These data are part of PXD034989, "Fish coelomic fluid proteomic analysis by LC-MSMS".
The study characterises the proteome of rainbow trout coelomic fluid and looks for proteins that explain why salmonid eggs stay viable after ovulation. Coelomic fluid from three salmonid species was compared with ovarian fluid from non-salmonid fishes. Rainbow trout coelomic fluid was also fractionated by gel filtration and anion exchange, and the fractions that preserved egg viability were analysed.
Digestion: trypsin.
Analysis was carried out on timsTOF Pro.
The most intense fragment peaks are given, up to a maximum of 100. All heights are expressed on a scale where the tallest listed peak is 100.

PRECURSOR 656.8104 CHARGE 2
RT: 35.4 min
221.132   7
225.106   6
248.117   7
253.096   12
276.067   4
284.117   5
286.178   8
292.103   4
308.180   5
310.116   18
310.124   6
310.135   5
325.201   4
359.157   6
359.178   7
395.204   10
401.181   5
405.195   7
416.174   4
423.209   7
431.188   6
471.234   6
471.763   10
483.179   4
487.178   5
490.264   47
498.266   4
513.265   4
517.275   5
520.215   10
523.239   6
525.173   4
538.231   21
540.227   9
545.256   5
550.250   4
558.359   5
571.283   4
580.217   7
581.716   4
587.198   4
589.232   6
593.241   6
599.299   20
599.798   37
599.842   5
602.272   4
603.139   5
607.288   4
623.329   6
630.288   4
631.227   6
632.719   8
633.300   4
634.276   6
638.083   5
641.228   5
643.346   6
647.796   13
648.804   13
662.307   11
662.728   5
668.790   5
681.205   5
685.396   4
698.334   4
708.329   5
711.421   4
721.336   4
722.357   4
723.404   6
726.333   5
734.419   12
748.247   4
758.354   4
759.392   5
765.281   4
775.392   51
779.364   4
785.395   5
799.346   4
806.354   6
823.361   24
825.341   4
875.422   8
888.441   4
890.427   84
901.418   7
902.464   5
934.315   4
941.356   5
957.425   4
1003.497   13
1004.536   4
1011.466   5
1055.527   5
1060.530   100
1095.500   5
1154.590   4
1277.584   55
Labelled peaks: y4 = 490.26, y6 = 662.31, y7 = 775.39, y8 = 890.43, y9 = 1003.50, y10 = 1060.53, y11++ = 599.30, b2 = 253.10, b3 = 310.12, b5 = 538.23, b7 = 708.33, b8 = 823.36, y7-NH3 = 758.35, b3-H2O = 292.10, b4-H2O = 405.20, b5-H2O = 520.22, b6-H2O = 633.30, parent-H2O++ = 647.80, GDVS internal = 359.16
Potential peptides: {"DHGIDIGDVSER": 0.99}
Formula: C53H85N17O22
Theoretical neutral mass: 1311.6055 Da
Share of listed intensity explained: 47%
Backbone bonds with an ion: 8 of 11
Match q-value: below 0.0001
Observed mass: 1311.606 Da